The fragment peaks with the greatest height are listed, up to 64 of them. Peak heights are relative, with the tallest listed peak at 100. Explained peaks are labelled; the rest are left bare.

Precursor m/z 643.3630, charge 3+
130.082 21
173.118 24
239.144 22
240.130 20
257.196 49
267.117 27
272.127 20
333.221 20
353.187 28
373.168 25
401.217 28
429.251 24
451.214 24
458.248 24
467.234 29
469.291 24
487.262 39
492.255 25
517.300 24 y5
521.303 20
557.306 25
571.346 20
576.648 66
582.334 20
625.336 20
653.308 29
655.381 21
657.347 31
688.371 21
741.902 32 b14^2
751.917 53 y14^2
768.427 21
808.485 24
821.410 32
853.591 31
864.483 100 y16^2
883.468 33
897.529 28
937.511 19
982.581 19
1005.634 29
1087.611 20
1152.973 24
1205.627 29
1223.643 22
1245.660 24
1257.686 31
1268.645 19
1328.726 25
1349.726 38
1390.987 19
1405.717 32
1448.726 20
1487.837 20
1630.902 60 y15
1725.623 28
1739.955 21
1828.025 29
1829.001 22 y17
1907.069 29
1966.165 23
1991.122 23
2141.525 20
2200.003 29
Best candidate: VTPQNFLAVLRGDAEAVK (90%)
Chemical formula: C86H142N24O26; Precursor error: +7.5 ppm; Share of listed intensity explained: 16%; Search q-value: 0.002; Precursor neutral mass: 1927.067 Da; Residues whose order the peaks leave open: N5-D13, E15-K18

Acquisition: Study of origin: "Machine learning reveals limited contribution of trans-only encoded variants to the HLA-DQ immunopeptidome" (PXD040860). The analysed material came from Homo sapiens. Sample conditions: run type: fraction series; strain: IHW09043; material: HLA-homozygous B lymphoblastoid cells; medium: RPMI with 15% fetal bovine serum and sodium pyruvate; extract: HLA-DQ-bound peptides (SPVL3 antibody affinity eluate); fraction: RP-HPLC fraction 26. Measurement was carried out with no protease digestion. Spectrometer: TripleTOF 5600.